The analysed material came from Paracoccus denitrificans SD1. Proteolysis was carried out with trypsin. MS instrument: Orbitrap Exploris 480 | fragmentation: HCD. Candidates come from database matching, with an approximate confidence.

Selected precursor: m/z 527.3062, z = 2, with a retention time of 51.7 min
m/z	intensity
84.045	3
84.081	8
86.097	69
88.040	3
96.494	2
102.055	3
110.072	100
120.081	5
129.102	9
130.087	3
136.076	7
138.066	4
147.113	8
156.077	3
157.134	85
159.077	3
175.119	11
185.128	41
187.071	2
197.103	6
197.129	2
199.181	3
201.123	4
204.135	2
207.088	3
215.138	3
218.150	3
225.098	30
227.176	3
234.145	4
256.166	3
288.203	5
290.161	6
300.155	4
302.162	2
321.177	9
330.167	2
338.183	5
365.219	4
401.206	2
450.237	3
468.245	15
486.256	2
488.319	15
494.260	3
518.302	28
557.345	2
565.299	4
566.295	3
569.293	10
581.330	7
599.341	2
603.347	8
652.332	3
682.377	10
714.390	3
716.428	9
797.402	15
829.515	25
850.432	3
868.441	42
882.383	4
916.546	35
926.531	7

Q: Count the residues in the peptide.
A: It has 9 residues.

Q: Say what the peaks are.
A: 175.119 [y1], 488.319 [y4], 603.347 [y5], 716.428 [y6], 829.515 [y7], 916.546 [y8], 225.098 [b2], 338.183 [b3], 566.295 [b5], 207.088 [b2-H2O], 197.103 [a2], 518.302 [p-H2O(2+)], 197.129 [int LT-H2O], 199.181 [int LI-CO], 201.123 [int SL], 215.138 [int LT], 227.176 [int LI], 330.167 [int DLT], 86.097 [immonium L/I], 88.040 [immonium D], 110.072 [immonium H]

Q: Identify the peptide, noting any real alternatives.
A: HSLIDLTVR (99%)

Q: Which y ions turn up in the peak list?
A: y1, y4, y5, y6, y7 and y8.

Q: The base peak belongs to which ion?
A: The signal at m/z 110.072 is annotated immonium H: the immonium ion of histidine.

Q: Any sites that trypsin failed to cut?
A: None were missed.